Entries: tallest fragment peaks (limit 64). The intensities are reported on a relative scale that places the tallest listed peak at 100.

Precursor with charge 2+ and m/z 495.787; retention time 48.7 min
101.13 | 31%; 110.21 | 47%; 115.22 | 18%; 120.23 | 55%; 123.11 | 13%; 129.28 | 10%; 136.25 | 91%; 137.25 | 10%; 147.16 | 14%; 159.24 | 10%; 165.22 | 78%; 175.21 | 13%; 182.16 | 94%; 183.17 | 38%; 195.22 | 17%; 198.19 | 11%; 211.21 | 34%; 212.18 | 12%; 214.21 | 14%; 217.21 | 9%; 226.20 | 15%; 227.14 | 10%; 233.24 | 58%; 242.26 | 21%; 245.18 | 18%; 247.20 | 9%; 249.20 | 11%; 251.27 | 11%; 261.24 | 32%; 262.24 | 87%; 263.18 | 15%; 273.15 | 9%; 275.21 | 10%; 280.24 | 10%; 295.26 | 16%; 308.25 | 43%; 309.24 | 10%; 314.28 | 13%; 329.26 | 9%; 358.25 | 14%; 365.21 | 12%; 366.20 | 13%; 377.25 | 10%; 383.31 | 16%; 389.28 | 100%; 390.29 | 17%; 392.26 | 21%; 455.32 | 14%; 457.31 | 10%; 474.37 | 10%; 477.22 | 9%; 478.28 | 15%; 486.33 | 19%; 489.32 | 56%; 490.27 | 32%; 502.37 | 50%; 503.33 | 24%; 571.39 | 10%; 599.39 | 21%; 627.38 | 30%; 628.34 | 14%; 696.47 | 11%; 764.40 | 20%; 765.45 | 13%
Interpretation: FIQLPPLY [99%]
Elemental formula: C51H75N9O11; Calculated monoisotopic mass: 989.5586 Da; Matched intensity: 36%; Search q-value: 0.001; Protein match: Hexamerin 70a (Hex70a, A0A8U0WQF3); Residues: 156-163; Organism: Apis mellifera; Observed mass: 989.559 Da; Specificity: one end was not made by the enzyme
Annotation: immonium Y (136.25), y1 (182.16), a2 (233.24), b2 (261.24), y2 (295.26), b3 (389.28), b3 13C (390.29), y3 (392.26), y4 (489.32), b4 (502.37), b5 (599.39), b6 (696.47)

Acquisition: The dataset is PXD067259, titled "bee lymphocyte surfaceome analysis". Species: Apis mellifera. Recorded for this sample: material: hemocytes; extract: cell-surface tryptic shaving peptides. Enzymatic digestion was performed using trypsin. Mass spectrometer: Orbitrap Exploris 240. Fragmentation method: HCD. The fragment scans are low resolution (about ±0.5 m/z).